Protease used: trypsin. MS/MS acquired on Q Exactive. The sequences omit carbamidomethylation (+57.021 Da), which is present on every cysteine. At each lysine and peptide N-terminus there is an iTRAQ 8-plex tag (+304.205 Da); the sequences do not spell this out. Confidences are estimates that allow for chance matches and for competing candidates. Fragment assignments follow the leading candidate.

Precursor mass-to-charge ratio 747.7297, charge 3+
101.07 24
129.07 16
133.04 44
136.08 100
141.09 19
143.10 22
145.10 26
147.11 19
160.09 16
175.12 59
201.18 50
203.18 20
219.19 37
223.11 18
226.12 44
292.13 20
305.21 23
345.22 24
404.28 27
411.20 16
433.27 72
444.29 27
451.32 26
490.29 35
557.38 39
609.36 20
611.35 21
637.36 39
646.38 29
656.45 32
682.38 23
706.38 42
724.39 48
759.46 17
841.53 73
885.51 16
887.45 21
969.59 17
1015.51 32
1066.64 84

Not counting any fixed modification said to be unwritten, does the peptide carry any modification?
Nope.

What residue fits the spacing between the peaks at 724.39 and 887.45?
That is a gap of 163.06, so it matches tyrosine (Y) (residue mass 163.06).

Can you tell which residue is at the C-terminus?
Arginine (R)

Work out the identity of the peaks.
175.12  y1
345.22  y3
444.29  y4
557.38  y5
656.45  y6
841.53  y8
969.59  y9
1066.64  y10
433.27  b1
490.29  b2
637.36  b3
724.39  b4
887.45  b5
1015.51  b6
706.38  b4-18
609.36  a3
226.12  PQ internal
292.13  YQ internal
411.20  PQGQ internal
101.07  Q immonium
133.04  C(cam) immonium
136.08  Y immonium
305.21  tag ion

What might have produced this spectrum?
* QGFSYQCPQGQVIVAVR, probability 99%